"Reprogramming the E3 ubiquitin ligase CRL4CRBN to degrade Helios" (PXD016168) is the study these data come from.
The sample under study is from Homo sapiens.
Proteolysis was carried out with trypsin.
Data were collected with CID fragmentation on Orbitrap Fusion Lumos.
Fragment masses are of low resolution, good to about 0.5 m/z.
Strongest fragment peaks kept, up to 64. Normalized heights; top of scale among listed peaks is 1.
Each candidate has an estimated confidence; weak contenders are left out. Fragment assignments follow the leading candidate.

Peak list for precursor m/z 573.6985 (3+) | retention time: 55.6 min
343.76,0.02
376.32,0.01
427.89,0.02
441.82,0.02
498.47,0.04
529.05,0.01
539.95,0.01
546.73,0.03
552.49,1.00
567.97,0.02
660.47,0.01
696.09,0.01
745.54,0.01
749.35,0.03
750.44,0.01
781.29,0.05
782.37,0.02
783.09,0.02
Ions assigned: 498.47 -> b5++ | 567.97 -> prec-H2O+++
Shortlist:
1) [TMT6plex]-VK[TMT6plex]PVLM[Oxidation]NSK[TMT6plex] (confidence 90%)
Molecular formula: C69[13C]12H142N15[15N]3O19S | Calculated monoisotopic mass: 1718.0733 Da | Intensity explained: 5% | Bond coverage: 1 of 8 | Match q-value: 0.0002 | Taxon: Homo sapiens | Measured neutral mass: 1718.074 Da | Order not shown by the fragments: V1-L5, M6-K9